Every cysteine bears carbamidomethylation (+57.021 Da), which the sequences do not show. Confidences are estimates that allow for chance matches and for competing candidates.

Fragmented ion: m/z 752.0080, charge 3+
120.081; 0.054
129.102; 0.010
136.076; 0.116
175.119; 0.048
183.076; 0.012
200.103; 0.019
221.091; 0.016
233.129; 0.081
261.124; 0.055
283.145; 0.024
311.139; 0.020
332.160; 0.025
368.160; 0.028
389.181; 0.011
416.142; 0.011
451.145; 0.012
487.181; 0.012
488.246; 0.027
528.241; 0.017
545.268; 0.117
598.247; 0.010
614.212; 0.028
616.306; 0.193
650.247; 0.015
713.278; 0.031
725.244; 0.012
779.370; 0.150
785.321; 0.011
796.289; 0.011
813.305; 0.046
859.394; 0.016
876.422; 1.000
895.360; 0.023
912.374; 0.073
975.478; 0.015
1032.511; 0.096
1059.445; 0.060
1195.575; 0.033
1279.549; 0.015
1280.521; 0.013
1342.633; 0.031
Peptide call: AQDGDYYVFYGVPYAGPTDR
Confidence: near certain, 99%
Alternative assignments: nothing close
Modified residues: none; Chemical formula: C104H140N24O33; Monoisotopic mass: 2253.0015 Da; Mass error: +0.3 ppm; Cleavages seen: 13 of 19; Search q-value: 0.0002; Precursor neutral mass: 2253.002 Da; Residues whose order the peaks leave open: A1-Q2, D3-D5, G11-V12, P17-D19
Marked peaks:
120.081  F immonium
136.076  Y immonium
175.119  y1
183.076  b2-NH3
200.103  b2
221.091  int. YG
233.129  int. PY-CO
261.124  int. PY
283.145  int. FY-CO
311.139  int. FY
332.160  int. PYA
368.160  int. FYG
389.181  int. PYAG
416.142  int. QDGD
451.145  int. DGDY
487.181  b5
488.246  y4
528.241  y5-NH3
545.268  y5
616.306  y6
650.247  b6
779.370  y7
813.305  b7
859.394  y8-NH3
876.422  y8
912.374  b8
1032.511  y10
1059.445  b9
1195.575  y11
1342.633  y12

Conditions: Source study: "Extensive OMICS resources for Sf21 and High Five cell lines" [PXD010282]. The study covers Spodoptera frugiperda and Trichoplusia ni. The peptides result from digestion with trypsin. Note that fragments of known charge are reported as if singly charged.